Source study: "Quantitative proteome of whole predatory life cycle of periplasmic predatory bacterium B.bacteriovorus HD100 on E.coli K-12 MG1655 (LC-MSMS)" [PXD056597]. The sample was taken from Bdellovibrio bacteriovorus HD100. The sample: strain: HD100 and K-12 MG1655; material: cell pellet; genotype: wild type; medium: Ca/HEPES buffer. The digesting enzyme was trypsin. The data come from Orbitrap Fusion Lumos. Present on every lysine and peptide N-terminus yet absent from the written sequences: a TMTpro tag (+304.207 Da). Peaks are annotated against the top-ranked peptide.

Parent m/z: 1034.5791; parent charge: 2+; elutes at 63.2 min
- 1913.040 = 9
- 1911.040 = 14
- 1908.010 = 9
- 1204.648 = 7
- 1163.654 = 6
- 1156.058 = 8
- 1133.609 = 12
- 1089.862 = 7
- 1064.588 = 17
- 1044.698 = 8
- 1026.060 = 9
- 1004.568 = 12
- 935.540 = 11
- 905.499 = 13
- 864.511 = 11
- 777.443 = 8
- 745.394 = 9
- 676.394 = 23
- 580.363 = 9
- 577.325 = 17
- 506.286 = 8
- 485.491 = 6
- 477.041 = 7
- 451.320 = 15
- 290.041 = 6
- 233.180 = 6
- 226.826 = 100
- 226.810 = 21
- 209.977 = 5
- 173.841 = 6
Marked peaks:
mz,ion
451.320,y1
580.363,y2
864.511,y5
935.540,y6
1064.588,y7
1163.654,y8
506.286,b2
577.325,b3
676.394,b4
777.443,b5
905.499,b6
1004.568,b7
1133.609,b8
1204.648,b9
1026.060,precursor-NH3^2+
First choice: NSAVTQVEAGLNEK
ID confidence: firm, 99%
Competing matches: none
Mods: only the fixed ones | Formula: C76[13C]14H152N20[15N]4O30 | Monoisotopic mass: 2067.1457 Da | Error: -1.0 ppm | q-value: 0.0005 | Protein: Putative Zn-dependent protease (tldD, Q6MPA1) | Location: 136-149 | Species: Bdellovibrio bacteriovorus